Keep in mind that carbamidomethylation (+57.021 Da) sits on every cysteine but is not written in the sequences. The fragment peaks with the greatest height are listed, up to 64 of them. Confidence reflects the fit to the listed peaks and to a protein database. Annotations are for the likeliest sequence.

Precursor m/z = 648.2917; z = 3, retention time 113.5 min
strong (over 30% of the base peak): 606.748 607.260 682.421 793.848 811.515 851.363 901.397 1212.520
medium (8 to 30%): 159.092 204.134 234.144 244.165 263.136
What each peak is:
- 204.134: y2+
- 606.748: y11++
- 793.848: y15++
- 851.363: y16++
First choice: AAVDAGFVPNDMQVGQTGK plus a calcium ion in place of two protons (+37.947 Da), site not determined, probability 0.40

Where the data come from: Sampled organism(s): Pseudomonas aeruginosa PAO1. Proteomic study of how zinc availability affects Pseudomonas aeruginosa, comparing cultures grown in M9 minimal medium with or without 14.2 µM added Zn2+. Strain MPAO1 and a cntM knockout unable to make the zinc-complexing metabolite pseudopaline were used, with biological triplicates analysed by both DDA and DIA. Recorded for this sample: material: cells; medium: M9 minimal medium; time: 16 h (mid-log phase). The digestion used trypsin. Instrument | Q Exactive.